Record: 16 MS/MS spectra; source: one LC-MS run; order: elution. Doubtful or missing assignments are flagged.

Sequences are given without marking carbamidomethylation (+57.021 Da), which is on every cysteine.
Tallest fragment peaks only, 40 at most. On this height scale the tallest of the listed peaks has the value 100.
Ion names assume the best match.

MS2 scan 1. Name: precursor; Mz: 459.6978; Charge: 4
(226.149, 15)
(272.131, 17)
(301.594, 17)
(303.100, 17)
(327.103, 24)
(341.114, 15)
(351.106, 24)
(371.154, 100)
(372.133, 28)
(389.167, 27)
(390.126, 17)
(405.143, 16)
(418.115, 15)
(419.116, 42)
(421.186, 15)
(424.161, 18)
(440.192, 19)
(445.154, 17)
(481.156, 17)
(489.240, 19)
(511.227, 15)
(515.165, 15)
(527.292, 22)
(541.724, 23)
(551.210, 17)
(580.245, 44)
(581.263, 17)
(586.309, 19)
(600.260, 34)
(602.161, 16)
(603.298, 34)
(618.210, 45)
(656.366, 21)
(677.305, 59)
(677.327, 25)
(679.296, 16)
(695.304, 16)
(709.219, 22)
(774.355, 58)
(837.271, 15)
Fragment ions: 371.154: b3-H2O, 677.305: y5, 774.355: y6, 580.245: b9++, 372.133: b3-NH3, 389.167: b3, 709.219: b5, 837.271: b6, 418.115: internal-PCC
Candidate sequences:
1. HNHCCQPKPPCCIK [90%]
PTMs: only the fixed ones
Calculated mass: 1834.7848 Da
Residues the ladder does not order: H1-H3, P7-K8, P10-K14

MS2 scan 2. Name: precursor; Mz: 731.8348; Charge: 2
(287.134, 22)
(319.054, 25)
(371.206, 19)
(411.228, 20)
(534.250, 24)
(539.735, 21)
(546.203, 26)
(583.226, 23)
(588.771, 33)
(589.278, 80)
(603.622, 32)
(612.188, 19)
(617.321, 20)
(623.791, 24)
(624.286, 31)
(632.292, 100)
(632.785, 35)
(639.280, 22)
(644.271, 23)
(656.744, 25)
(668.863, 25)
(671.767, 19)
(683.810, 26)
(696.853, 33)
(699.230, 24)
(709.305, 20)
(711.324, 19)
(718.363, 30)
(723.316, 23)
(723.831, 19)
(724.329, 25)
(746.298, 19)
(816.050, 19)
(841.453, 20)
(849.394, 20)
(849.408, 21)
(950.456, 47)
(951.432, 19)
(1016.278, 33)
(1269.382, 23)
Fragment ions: 632.292: y12++, 950.456: y9, 588.771: y11++, 718.363: y7, 287.134: b3, 849.408: y8, 617.321: y6
Candidate sequences:
1. AQSPETMTTSQPGK [90%]
PTMs: none
Calculated mass: 1461.6770 Da
Residues the ladder does not order: A1-Q2, P4-E5, T9-K14

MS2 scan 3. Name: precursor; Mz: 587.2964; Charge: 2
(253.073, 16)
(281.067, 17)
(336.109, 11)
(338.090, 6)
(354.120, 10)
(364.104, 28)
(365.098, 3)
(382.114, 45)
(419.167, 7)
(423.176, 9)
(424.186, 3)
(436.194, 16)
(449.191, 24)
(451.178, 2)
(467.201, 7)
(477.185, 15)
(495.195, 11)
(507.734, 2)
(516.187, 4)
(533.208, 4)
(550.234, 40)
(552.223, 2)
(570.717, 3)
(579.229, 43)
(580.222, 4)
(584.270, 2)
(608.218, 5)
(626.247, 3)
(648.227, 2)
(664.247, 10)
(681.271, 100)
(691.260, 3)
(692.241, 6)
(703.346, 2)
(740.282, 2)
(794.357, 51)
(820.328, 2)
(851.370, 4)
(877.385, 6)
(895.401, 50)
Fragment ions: 584.270: b5
Candidate sequences:
1. TRPDNLWGSK [60%]
2. anything else [40%]

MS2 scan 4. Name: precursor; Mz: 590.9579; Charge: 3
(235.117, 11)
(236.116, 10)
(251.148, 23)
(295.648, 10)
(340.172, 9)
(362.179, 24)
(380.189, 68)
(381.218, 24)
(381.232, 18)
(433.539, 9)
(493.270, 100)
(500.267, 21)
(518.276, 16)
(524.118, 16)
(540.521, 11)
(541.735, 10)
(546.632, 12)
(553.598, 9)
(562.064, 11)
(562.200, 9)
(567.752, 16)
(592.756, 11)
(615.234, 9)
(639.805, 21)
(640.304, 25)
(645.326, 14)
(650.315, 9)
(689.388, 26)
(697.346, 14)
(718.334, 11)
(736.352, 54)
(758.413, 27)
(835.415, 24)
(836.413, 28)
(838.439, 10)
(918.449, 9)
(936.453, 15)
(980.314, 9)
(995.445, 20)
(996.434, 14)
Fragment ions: 493.270: b4, 380.189: b3, 736.352: y6, 758.413: b7-H2O, 689.388: b6, 640.304: y11++ isotope, 362.179: b3-H2O, 381.218: y3, 835.415: y7, 251.148: b2, 639.805: y11++, 500.267: y4-H2O, 995.445: y8, 518.276: y4, 936.453: b8, 235.117: internal-HP, 718.334: y6-H2O, 541.735: y9++, 918.449: b8-H2O
Candidate sequences:
1. LHELPVSCVSMHPHK [99%]
PTMs: only the fixed ones
Calculated mass: 1769.8705 Da
Residues the ladder does not order: L1-H2, P5-V6, S10-M11, P13-K15

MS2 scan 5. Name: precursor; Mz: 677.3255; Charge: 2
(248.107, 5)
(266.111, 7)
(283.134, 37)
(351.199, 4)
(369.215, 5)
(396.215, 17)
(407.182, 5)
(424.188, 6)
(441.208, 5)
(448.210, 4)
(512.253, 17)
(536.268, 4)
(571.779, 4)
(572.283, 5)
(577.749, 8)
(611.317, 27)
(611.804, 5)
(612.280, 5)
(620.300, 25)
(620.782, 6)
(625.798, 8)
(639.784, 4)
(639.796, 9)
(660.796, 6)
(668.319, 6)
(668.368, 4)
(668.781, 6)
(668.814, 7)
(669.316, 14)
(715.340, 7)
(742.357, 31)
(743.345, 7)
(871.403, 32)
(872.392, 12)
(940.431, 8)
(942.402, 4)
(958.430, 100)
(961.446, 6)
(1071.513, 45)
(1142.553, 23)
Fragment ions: 958.430: y8, 1071.513: y9, 283.134: b3, 871.403: y7, 742.357: y6, 611.317: y5, 620.300: y11++, 1142.553: y10, 512.253: y4, 396.215: b4, 940.431: y8-H2O, 715.340: a7, 743.345: b7, 668.814: parent-NH3++, 266.111: b3-NH3, 424.188: y3-NH3, 668.319: parent-H2O++, 572.283: y10++ isotope, 441.208: y3, 571.779: y10++, 536.268: y9++
Candidate sequences:
1. NPAISEMVAHER [99%]
PTMs: none
Calculated mass: 1352.6507 Da
Residues the ladder does not order: H10-R12

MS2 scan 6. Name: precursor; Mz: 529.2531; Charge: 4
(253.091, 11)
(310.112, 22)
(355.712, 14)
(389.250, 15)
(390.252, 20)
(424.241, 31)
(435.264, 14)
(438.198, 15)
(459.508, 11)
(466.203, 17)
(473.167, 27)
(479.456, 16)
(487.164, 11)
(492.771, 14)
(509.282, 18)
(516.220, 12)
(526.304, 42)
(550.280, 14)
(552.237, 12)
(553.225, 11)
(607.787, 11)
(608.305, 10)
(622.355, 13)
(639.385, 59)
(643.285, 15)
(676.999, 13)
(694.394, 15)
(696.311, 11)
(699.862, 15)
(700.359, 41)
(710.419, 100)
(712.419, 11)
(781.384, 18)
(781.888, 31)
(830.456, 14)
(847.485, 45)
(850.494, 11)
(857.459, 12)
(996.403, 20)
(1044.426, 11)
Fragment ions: 710.419: y6, 639.385: y5, 847.485: y7, 526.304: y4, 781.888: y13++ isotope, 424.241: y7++, 310.112: internal-GDH, 781.384: y13++, 509.282: y4-NH3, 699.862: y12++, 389.250: y3, 830.456: y7-NH3, 355.712: y6++, 550.280: y9++, 492.771: y8++, 435.264: internal-ALHL, 622.355: y5-NH3, 553.225: b6, 253.091: internal-DH, 607.787: y10++
Candidate sequences:
1. SGVGDHYALDDHHALHLTR [90%]
PTMs: none
Calculated mass: 2113.0089 Da
Residues the ladder does not order: S1-H6, A8-L9, L17-R19

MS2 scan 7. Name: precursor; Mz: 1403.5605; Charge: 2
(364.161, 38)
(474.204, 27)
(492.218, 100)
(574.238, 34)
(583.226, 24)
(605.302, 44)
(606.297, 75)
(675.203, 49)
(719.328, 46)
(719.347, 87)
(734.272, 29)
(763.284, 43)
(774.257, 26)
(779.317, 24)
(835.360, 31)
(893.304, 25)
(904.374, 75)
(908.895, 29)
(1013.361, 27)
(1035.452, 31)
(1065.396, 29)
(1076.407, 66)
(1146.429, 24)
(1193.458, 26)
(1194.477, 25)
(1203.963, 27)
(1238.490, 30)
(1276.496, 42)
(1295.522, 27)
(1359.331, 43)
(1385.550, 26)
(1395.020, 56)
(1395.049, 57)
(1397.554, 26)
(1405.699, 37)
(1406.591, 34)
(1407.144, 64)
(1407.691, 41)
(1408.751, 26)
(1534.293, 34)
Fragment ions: 492.218: y4, 719.347: y6, 904.374: b9, 1395.049: parent-NH3++, 605.302: y5, 364.161: y3, 574.238: b6, 734.272: b7, 1295.522: y24++, 774.257: b8-NH3, 1193.458: y22-H2O++, 1194.477: y10, 1146.429: b12-NH3
Candidate sequences:
1. TDVSGNCGIGDSGYTQCEADNLQCGK [90%]
PTMs: only the fixed ones
Calculated mass: 2805.1276 Da
Residues the ladder does not order: T1-D2, V3-N6, G8-I9, G10-Q16, C17-D20, C24-K26

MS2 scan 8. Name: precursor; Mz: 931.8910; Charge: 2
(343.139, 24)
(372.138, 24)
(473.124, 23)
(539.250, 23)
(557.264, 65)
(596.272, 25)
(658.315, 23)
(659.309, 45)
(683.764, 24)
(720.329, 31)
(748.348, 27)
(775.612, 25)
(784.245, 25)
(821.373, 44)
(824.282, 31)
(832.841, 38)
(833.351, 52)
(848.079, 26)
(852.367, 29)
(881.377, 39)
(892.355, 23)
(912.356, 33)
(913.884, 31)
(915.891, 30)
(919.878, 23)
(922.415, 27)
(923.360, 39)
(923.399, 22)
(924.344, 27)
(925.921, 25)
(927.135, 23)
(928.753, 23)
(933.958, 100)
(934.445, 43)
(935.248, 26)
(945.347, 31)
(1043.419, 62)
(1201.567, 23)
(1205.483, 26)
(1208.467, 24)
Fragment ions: 821.373: b8, 881.377: y15++, 832.841: y14++, 1205.483: y9, 658.315: b7, 539.250: y4, 923.399: parent-NH3++
Candidate sequences:
1. TPGPAAYYVEDCYNSR [90%]
PTMs: only the fixed ones
Calculated mass: 1861.7941 Da
Residues the ladder does not order: G3-Y7, V9-C12, Y13-R16

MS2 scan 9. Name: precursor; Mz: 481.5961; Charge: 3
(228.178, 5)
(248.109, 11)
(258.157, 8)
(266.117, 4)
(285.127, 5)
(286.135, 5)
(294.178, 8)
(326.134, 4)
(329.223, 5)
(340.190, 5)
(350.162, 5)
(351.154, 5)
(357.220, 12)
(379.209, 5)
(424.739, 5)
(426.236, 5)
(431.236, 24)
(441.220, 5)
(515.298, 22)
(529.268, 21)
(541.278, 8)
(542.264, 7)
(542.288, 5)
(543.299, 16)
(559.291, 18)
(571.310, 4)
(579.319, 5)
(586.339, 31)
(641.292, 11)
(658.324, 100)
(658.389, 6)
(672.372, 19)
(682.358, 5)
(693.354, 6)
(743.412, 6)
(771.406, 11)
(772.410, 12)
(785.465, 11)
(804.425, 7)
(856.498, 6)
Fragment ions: 658.324: b5, 431.236: y3, 672.372: y5, 559.291: y4, 543.299: b4, 357.220: b3, 641.292: b5-NH3, 771.406: b6, 785.465: y6, 294.178: y2, 542.264: y4-NH3, 743.412: a6, 340.190: b3-NH3, 329.223: a3, 228.178: a2
Candidate sequences:
1. RVTWDLLQHFK [99%]
PTMs: none
Calculated mass: 1441.7830 Da
Residues the ladder does not order: R1-T3, F10-K11

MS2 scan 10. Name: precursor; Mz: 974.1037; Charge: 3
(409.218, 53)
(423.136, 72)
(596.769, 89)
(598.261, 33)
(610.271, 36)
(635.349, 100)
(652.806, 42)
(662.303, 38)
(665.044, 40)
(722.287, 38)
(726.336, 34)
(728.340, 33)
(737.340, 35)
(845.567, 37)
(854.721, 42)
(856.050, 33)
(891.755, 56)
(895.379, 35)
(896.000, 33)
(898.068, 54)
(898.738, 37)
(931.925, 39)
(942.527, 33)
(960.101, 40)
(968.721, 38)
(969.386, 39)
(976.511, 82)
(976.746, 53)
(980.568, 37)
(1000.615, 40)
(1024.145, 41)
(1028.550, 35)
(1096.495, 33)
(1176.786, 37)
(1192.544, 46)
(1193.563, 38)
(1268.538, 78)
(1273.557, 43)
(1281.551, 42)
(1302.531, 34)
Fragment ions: 635.349: y5, 1268.538: b20++, 1192.544: y9, 1281.551: y20++, 652.806: b11-H2O++, 854.721: y20+++, 931.925: y14++, 726.336: b12++, 1096.495: y17++, 598.261: b5-H2O
Candidate sequences:
1. TEKPCLLSEYTENYPCYHSYLPR [90%]
PTMs: only the fixed ones
Calculated mass: 2919.3208 Da
Residues the ladder does not order: T1-K3, P4-L6, L7-E9, Y10-E12, N13-Y14, P15-H18, S19-Y20, L21-R23

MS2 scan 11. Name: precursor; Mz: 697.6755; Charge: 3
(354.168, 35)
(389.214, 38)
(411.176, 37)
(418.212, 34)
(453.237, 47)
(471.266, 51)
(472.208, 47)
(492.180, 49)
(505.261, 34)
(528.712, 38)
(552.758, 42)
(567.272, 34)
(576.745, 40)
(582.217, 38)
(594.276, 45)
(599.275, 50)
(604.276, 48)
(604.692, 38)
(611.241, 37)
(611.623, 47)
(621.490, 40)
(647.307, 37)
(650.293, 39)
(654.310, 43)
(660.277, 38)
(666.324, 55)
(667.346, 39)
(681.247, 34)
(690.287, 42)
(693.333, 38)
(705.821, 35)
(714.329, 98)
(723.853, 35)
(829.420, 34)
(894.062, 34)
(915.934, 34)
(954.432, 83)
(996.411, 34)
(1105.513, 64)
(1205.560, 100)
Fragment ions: 1205.560: y10, 714.329: y5, 472.208: y3, 594.276: y10-H2O++, 552.758: y9++, 389.214: b3, 723.853: y12++, 915.934: y15++
Candidate sequences:
1. LFQQQQLTFTAALEHCR [90%]
PTMs: only the fixed ones
Calculated mass: 2090.0367 Da
Residues the ladder does not order: L1-F2, Q6-L7, F9-A12, L13-E14, H15-R17

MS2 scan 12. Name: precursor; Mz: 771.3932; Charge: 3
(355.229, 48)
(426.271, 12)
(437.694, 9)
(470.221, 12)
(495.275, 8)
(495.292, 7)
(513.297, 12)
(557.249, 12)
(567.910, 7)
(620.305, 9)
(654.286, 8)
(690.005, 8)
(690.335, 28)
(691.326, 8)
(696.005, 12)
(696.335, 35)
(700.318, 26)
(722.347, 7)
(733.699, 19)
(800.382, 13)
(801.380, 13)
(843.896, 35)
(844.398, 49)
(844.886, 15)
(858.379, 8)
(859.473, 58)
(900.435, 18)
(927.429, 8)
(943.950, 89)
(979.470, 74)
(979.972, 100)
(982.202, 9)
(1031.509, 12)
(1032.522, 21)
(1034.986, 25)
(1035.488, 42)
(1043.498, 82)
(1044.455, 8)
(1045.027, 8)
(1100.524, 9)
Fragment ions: 979.972: y18++ isotope, 943.950: y17++, 1043.498: y19++, 979.470: y18++, 859.473: y7, 844.398: y15++ isotope, 355.229: b3, 1035.488: y19-NH3++ isotope, 843.896: y15++, 700.318: y12++, 1034.986: y19-NH3++, 733.699: y20+++, 900.435: y16++, 800.382: y14++, 513.297: b5, 1031.509: y9, 426.271: b4, 696.005: y19+++, 620.305: y11++, 691.326: y12-H2O++, 495.292: b5-H2O
Candidate sequences:
1. ILQASLSSLCHAGDPNFNIVR [99%]
PTMs: only the fixed ones
Calculated mass: 2311.1743 Da
Residues the ladder does not order: S8-L9, H11-A12, G13-D14, P15-R21

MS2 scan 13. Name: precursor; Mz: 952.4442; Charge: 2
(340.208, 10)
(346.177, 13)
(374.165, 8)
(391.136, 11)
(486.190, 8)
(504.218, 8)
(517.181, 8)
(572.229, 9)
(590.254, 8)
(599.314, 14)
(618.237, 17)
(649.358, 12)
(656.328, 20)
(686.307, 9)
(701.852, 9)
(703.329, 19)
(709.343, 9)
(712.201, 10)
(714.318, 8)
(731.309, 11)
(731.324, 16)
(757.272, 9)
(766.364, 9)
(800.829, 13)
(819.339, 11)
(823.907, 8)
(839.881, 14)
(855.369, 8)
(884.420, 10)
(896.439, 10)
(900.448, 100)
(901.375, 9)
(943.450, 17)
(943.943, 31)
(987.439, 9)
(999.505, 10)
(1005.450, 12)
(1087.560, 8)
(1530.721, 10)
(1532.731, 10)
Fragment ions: 900.448: y8, 943.943: parent-NH3++, 656.328: y6, 703.329: a6, 943.450: parent-H2O++, 618.237: b5, 731.324: b6, 599.314: y5, 346.177: a3, 999.505: y9, 1530.721: y14, 374.165: b3
Candidate sequences:
1. EMLEDISSVPFGHLDSK [90%]
PTMs: none
Calculated mass: 1902.9033 Da
Residues the ladder does not order: E1-L3, E4-D5, P10-F11, H13-K17

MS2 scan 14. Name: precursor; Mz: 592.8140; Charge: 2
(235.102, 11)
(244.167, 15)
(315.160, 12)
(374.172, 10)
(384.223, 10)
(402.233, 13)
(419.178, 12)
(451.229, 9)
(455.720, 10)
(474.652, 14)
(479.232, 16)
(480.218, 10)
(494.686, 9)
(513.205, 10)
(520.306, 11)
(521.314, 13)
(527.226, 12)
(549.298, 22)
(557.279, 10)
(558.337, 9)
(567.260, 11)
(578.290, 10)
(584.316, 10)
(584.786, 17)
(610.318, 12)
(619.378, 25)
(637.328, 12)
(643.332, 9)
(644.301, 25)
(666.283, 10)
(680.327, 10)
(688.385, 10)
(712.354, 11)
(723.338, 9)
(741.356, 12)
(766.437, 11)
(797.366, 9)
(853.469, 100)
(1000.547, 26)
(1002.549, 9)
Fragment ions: 853.469: y7, 1000.547: y8, 619.378: y5, 549.298: y9++, 244.167: y2, 741.356: internal-PFSFVY, 766.437: y6, 520.306: y4, 578.290: internal-PFSFV
Candidate sequences:
1. SPFSFVYLPK [99%]
PTMs: none
Calculated mass: 1183.6277 Da
Residues the ladder does not order: Y7-L8, P9-K10

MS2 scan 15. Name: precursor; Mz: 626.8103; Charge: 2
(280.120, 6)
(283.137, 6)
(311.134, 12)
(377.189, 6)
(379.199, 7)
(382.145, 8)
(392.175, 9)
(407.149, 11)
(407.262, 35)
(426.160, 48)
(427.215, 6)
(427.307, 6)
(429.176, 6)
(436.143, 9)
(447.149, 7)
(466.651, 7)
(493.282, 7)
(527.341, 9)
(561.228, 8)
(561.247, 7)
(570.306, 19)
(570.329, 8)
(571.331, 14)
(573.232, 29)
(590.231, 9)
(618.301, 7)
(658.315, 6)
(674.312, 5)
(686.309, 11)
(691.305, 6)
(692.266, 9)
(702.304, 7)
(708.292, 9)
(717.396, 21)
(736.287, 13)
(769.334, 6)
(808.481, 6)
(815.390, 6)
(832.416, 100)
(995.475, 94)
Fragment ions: 832.416: y6, 995.475: y7, 426.160: internal-YDF, 407.262: y3, 573.232: internal-DFYF, 717.396: y5, 311.134: internal-FY, 570.329: y4, 618.301: parent-NH3++, 815.390: y6-NH3
Candidate sequences:
1. GSIYDFYFIK [50%]
2. GSIYDFYFLK [50%]
Mass alone cannot separate the I and L versions.

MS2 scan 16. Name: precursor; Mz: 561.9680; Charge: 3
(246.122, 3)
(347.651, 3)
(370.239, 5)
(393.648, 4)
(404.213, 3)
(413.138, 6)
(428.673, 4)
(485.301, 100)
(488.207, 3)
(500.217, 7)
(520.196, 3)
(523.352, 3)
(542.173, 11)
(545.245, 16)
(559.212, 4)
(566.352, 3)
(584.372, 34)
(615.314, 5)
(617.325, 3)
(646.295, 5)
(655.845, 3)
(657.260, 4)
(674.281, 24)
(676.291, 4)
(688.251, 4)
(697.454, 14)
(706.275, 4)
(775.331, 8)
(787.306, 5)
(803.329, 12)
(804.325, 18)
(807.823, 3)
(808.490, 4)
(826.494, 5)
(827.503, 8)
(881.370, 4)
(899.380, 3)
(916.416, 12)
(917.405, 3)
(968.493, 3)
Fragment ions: 485.301: y4, 584.372: y5, 697.454: y6, 826.494: y7, 808.490: y7-H2O, 559.212: internal-WNEE
Candidate sequences:
1. ALPFWNEEIVPQIK [90%]
PTMs: none
Calculated mass: 1682.9032 Da
Residues the ladder does not order: A1-E7, P11-K14

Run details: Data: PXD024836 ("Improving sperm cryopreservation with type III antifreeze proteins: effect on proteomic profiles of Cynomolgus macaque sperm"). Sample details: organism: Macaca fascicularis; material: sperm. The protease here was trypsin. The instrument used was timsTOF Pro.